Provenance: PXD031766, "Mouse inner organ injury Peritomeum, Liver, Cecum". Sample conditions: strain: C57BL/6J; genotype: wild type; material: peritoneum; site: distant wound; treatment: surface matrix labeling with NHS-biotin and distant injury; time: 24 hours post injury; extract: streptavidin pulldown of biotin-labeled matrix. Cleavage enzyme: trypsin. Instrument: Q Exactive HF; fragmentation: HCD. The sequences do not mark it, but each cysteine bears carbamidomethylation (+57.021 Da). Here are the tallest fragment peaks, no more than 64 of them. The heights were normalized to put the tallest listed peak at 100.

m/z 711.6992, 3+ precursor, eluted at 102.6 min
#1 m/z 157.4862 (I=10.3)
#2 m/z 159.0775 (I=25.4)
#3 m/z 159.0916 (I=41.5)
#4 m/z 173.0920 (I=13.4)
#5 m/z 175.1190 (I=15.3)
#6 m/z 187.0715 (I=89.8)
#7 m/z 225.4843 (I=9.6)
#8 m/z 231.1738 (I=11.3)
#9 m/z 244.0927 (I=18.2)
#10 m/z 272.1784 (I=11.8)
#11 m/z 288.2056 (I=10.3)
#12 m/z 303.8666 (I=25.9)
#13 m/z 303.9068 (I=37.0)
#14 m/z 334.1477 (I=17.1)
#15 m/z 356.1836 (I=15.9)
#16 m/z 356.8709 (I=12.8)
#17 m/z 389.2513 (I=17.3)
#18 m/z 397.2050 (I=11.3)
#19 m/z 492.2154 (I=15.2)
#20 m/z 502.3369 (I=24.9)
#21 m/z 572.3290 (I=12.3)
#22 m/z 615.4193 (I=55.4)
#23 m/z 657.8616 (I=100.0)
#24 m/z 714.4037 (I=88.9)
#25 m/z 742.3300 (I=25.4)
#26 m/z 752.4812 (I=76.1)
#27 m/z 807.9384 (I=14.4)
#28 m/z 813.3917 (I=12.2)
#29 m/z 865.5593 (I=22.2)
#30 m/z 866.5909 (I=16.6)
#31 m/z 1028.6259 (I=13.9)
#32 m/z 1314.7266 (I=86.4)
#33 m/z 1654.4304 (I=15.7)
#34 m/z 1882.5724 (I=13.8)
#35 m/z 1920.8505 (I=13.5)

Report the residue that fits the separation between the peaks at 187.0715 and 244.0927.
Gap: 57.0212 | Match: glycine (G) | Residue mass: 57.0215

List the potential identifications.
GEGEFWLGNDYLHLLTLR (99%)

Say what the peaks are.
175.1190 (y1) | 288.2056 (y2) | 389.2513 (y3) | 502.3369 (y4) | 615.4193 (y5) | 752.4812 (y6) | 865.5593 (y7) | 1028.6259 (y8) | 572.3290 (y9 2+) | 1314.7266 (y11) | 657.8616 (y11 2+) | 714.4037 (y12 2+) | 187.0715 (b2) | 244.0927 (b3) | 159.0775 (a2) | 159.0916 (Imm-W)